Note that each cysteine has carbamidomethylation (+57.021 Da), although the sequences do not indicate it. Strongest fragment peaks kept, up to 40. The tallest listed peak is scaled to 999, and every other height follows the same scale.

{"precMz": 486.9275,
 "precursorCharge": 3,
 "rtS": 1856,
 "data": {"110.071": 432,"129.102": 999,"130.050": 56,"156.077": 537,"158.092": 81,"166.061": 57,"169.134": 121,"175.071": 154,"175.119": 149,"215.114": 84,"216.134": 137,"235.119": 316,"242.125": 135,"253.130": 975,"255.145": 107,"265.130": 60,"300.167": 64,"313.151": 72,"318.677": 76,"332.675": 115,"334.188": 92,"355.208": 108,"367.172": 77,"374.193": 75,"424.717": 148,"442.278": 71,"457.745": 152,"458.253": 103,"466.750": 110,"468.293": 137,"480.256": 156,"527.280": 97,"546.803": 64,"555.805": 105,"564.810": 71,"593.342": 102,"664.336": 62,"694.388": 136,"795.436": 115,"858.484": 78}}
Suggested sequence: N[Deamidated]SKPVHTTILNPH (high, 99%)
PTMs: deamidation on N1
Chemical formula: C64H103N19O20
Calculated mass: 1457.7627 Da
Error: -1.4 ppm
Explained intensity: 63%
From protein: Calcium/calmodulin-dependent protein kinase type II subunit alpha (CAMK2A, Q9UQM7)
Organism: Homo sapiens
Order taken from the database: N1-K3, P4-V5
Fragment ions:
110.071,H immonium
156.077,y(1)
175.071,a(2)
216.134,internal SK
235.119,y(2)-H2O
253.130,y(2)
313.151,b(3)-H2O
332.675,b(6)²⁺
334.188,internal PVH
367.172,y(3)
374.193,b(7)-H2O²⁺
424.717,b(8)-H2O²⁺
457.745,y(8)-H2O²⁺
466.750,y(8)²⁺
480.256,y(4)
527.280,b(5)
546.803,b(10)²⁺
555.805,y(10)-H2O²⁺
564.810,y(10)²⁺
593.342,y(5)
664.336,b(6)
694.388,y(6)
795.436,y(7)

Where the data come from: The analysed material came from Homo sapiens. The spectra were recorded with HCD fragmentation.